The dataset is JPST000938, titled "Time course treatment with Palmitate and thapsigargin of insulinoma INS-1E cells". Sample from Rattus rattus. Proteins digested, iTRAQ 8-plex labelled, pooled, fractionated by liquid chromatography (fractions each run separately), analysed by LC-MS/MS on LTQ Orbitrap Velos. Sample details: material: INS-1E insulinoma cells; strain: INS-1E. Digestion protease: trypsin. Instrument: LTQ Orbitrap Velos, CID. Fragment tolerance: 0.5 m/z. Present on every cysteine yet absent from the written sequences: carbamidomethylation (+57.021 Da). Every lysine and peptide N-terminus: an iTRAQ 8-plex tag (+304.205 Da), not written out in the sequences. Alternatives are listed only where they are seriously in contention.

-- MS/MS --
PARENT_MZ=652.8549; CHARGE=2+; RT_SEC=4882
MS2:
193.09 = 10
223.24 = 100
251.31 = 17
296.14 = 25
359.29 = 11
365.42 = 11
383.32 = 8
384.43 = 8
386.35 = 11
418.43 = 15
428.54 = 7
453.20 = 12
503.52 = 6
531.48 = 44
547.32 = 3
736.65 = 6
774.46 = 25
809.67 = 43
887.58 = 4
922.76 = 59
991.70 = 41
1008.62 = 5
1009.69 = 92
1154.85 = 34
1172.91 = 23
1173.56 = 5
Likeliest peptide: LIDYLSYN, 99%
Mods: only the fixed ones
Formula: C54[13C]7H93N12[15N]O18
Theoretical neutral mass: 1303.6967 Da
Mass error: -1.1 ppm
Matched intensity: 69%
Cleavages seen: 6 of 7
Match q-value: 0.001
From protein: Ankyrin repeat and SOCS box-containing 13 (Asb13, A0ABK0LXJ7)
Residues: 351-358
Interpreted peaks: y2 (296.14) | y3 (383.32) | y6 (774.46) | y7 (887.58) | b1 (418.43) | b2 (531.48) | b4 (809.67) | b5 (922.76) | b6 (1009.69) | b7 (1172.91) | y3-H2O (365.42) | b6-H2O (991.70) | b7-H2O (1154.85) | a2 (503.52)